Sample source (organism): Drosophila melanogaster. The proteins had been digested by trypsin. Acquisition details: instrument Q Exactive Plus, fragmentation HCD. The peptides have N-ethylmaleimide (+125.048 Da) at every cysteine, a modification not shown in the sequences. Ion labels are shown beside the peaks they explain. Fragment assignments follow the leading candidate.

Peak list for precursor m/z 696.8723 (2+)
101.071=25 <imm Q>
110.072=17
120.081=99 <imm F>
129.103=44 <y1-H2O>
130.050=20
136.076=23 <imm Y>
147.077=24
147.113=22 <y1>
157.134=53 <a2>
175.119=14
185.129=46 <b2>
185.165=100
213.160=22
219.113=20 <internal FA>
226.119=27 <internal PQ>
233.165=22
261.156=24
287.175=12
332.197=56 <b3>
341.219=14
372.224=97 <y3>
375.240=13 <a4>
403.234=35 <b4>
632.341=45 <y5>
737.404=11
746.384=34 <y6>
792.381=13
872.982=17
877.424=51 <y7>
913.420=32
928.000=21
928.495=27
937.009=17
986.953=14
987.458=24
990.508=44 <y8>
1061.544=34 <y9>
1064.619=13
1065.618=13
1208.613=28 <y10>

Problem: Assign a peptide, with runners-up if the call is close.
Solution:
1. ALFALMNPYPQK, 0.99

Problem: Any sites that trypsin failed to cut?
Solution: Zero missed sites.